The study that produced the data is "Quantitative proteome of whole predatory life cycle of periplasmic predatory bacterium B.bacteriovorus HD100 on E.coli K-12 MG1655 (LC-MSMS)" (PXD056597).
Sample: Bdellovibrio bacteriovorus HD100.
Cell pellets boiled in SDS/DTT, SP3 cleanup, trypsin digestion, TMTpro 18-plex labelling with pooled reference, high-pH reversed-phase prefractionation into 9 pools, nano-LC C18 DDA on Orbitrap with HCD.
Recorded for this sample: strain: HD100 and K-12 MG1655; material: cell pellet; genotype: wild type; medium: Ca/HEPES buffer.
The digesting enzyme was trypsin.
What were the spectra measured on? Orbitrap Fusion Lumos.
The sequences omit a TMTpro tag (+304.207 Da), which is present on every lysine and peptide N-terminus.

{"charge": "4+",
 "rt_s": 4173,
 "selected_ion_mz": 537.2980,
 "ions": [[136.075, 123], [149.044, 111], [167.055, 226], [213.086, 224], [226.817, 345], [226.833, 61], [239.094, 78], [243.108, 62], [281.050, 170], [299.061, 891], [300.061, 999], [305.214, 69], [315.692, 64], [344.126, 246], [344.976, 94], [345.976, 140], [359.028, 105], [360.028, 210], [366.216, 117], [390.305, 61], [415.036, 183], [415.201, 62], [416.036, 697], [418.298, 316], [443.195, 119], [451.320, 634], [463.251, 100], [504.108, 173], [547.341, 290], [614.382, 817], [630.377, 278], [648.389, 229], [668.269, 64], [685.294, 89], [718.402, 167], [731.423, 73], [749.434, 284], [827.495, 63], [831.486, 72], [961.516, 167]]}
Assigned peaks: 451.320 (y1 +K), 614.382 (y2 +Y), 827.495 (y4 +NV), 418.298 (b1 +I), 547.341 (b2 +E), 648.389 (b3 +T), 749.434 (b4 +T), 961.516 (b6 +PD), 630.377 (b3-H2O), 731.423 (b4-H2O), 390.305 (a1), 344.126 (int. PDM), 443.195 (int. PDMV), 685.294 (int. PDMVQN), 136.075 (imm Y), 305.214 (tag ion)
Possible peptides:
1) IETTPDMVQNVYK: very strong
PTMs: only the fixed ones
Monoisotopic mass: 2145.1637 Da
Share of listed intensity explained: 42%
Protein match: Aconitate hydratase A (leuC, Q6MJJ3)
Order not shown by the fragments: P5-D6, M7-Q9, N10-V11